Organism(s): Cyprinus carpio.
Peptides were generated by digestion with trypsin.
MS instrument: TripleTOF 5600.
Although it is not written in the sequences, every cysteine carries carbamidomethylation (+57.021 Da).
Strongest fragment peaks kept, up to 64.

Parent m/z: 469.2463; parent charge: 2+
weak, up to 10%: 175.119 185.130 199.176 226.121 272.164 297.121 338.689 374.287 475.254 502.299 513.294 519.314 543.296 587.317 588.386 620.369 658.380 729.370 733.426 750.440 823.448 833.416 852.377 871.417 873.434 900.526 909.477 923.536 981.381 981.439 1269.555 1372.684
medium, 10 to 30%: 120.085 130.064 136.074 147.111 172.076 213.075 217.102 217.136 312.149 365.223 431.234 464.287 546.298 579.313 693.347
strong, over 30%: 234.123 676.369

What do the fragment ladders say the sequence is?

Precursor (2+) at m/z 469.2463: neutral mass 936.478 Da.

y ions, from the C-terminus, starting at water plus a proton (19.018):
y1 147.111: +128.093 = K
y3 365.223: +218.112 = a gap (could be A + F, in either order)
y4 464.287: +99.064 = V
y5 579.313: +115.026 = D
y6 676.369: +97.056 = P
y7 823.448: +147.079 = F
End of the y ladder to MH+: 114.04 = N

So far the sequence reads NFPDV[218.112 Da]K, with masses in place of the unread parts.

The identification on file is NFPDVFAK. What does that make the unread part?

- FA: calculated 218.106, observed 218.112
The whole peptide comes to 936.471 Da, against 936.478 measured.

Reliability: 0.90
Ions assigned: 676.369 is y6; 234.123 is a2; 579.313 is y5; 464.287 is y4; 365.223 is y3; 147.111 is y1; 338.689 is y6²⁺; 823.448 is y7